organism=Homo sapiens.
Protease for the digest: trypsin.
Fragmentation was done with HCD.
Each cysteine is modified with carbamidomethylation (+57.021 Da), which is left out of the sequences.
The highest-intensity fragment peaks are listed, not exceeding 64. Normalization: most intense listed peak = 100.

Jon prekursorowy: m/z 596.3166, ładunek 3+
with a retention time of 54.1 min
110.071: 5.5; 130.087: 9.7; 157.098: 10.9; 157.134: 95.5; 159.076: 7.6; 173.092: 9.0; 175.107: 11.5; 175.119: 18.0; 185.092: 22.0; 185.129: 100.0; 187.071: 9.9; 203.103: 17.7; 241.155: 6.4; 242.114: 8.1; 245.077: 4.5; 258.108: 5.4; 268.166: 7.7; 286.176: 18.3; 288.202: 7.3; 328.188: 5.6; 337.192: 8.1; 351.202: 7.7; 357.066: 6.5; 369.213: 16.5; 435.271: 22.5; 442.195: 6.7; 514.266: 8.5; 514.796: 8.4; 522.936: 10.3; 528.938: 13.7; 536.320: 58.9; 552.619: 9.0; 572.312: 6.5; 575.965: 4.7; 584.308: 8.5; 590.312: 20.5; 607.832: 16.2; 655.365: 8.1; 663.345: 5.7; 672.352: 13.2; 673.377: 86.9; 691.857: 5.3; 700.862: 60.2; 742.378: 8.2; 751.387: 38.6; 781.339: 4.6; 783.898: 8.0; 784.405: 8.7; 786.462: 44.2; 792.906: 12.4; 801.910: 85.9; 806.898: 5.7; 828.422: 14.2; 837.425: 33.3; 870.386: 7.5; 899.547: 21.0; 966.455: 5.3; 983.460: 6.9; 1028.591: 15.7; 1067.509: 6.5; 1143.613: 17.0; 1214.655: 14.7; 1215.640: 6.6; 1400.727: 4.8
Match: IATTGEAN(+0.98)ELLHTFLR (99%)
Modified residues: deamidation on N8
Calculated mass: 1785.9261 Da
Precursor error: +1.0 ppm
Intensity explained: 87%
Protein's organism: Homo sapiens
Neutral mass: 1785.928 Da
Peak identities:
185.13,b2
157.13,a2
673.38,y5
801.91,y14(2+)
700.86,y12(2+)
536.32,y4
786.46,y6
751.39,y13(2+)
837.43,y15(2+)
435.27,y3
185.09,internal TT-H2O
899.55,y7
590.31,precursor-H2O(3+)
286.18,b3
175.12,y1
203.10,internal TT
1143.61,y9
369.21,b4-H2O
607.83,y10(2+)
1028.59,y8
1214.66,y10
828.42,y15-H2O(2+)
672.35,y11(2+)
792.91,y14-H2O(2+)
175.11,internal TT-CO
187.07,internal GE
173.09,internal AT
514.80,y8(2+)
742.38,y13-H2O(2+)
337.19,y5(2+)
655.37,y5-H2O
268.17,b3-H2O
159.08,internal TG
870.39,b9-H2O
288.20,y2
983.46,b10-H2O
572.31,y9(2+)
663.35,y11-H2O(2+)
328.19,y5-H2O(2+)
110.07,H immonium
258.11,internal GEA
691.86,y12-H2O(2+)
1400.73,y12
245.08,internal N(+0.98)E